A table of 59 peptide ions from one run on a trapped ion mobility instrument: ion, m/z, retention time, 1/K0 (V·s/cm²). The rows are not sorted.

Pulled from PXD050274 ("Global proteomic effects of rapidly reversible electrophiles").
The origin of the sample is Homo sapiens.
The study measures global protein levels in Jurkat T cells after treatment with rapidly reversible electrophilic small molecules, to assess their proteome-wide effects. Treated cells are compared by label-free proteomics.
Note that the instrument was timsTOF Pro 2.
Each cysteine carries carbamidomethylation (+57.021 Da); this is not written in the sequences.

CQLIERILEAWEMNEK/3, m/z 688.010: 49.6 min, 1/K0 0.913
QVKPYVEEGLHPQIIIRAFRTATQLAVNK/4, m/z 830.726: 40.9 min, 1/K0 1.076
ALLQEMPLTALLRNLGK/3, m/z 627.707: 50.0 min, 1/K0 0.905
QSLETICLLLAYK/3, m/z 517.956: 45.1 min, 1/K0 0.792
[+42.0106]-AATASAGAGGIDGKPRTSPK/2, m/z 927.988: 19.2 min, 1/K0 1.142
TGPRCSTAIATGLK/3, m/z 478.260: 21.1 min, 1/K0 0.791
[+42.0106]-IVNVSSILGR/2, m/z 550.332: 30.6 min, 1/K0 0.912
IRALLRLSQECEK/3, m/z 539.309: 24.4 min, 1/K0 0.856
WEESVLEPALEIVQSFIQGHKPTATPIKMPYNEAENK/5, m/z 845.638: 54.3 min, 1/K0 1.051
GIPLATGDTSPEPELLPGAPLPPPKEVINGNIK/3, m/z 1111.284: 41.1 min, 1/K0 1.012
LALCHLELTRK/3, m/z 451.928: 26.4 min, 1/K0 0.747
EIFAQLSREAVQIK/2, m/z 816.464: 34.9 min, 1/K0 1.127
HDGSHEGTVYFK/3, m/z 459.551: 18.6 min, 1/K0 0.805
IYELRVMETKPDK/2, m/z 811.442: 25.9 min, 1/K0 1.080
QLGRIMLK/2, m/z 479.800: 24.2 min, 1/K0 0.859
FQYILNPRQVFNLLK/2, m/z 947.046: 47.0 min, 1/K0 1.233
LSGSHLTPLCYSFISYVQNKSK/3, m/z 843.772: 37.6 min, 1/K0 1.085
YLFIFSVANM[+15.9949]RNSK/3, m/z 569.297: 38.5 min, 1/K0 0.827
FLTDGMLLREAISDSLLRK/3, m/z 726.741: 44.1 min, 1/K0 0.982
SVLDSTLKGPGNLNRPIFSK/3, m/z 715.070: 32.7 min, 1/K0 0.926
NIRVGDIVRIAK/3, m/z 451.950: 28.8 min, 1/K0 0.754
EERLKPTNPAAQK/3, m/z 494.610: 15.1 min, 1/K0 0.799
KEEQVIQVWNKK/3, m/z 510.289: 22.9 min, 1/K0 0.822
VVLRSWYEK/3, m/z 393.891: 26.2 min, 1/K0 0.722
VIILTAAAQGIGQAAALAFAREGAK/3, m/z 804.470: 48.7 min, 1/K0 1.097
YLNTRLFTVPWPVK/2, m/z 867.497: 42.4 min, 1/K0 1.108
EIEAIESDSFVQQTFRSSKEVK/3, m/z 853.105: 32.8 min, 1/K0 1.073
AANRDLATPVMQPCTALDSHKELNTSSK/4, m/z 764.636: 26.6 min, 1/K0 0.982
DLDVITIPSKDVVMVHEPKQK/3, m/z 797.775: 32.8 min, 1/K0 1.048
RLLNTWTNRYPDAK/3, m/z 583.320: 24.7 min, 1/K0 0.873
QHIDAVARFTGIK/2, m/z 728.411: 26.7 min, 1/K0 1.029
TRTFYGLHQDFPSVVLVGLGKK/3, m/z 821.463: 37.0 min, 1/K0 1.054
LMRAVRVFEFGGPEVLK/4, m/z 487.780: 35.4 min, 1/K0 0.823
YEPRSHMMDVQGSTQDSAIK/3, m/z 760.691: 22.4 min, 1/K0 0.908
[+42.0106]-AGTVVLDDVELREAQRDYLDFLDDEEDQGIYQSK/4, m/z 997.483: 63.0 min, 1/K0 1.115
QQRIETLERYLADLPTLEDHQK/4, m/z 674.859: 39.1 min, 1/K0 0.919
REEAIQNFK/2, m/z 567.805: 18.9 min, 1/K0 0.886
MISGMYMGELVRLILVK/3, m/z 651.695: 52.5 min, 1/K0 0.908
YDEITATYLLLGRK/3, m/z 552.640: 39.1 min, 1/K0 0.844
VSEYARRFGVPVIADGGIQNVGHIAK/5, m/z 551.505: 32.7 min, 1/K0 0.899
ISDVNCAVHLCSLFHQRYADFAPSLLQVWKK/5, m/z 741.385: 43.0 min, 1/K0 0.976
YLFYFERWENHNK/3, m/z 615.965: 34.7 min, 1/K0 0.841
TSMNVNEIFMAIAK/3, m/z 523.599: 46.2 min, 1/K0 0.794
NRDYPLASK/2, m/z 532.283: 17.4 min, 1/K0 0.863
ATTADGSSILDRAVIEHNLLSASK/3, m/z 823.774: 35.8 min, 1/K0 1.054
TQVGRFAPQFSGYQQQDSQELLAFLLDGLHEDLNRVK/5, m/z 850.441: 51.4 min, 1/K0 1.022
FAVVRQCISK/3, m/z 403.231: 21.9 min, 1/K0 0.720
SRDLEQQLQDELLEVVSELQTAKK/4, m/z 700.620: 53.8 min, 1/K0 0.886
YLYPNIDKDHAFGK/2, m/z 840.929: 27.7 min, 1/K0 1.082
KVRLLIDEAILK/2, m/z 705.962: 32.6 min, 1/K0 0.986
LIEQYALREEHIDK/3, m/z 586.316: 25.6 min, 1/K0 0.863
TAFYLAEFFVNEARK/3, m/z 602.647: 45.4 min, 1/K0 0.890
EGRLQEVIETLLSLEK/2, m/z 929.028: 53.0 min, 1/K0 1.146
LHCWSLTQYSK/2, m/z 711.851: 27.6 min, 1/K0 0.990
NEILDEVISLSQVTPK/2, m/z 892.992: 47.8 min, 1/K0 1.186
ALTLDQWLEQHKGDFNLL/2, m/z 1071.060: 47.7 min, 1/K0 1.234
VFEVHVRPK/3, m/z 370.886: 20.2 min, 1/K0 0.711
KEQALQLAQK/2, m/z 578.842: 18.7 min, 1/K0 0.893
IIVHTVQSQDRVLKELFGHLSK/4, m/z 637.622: 35.6 min, 1/K0 0.892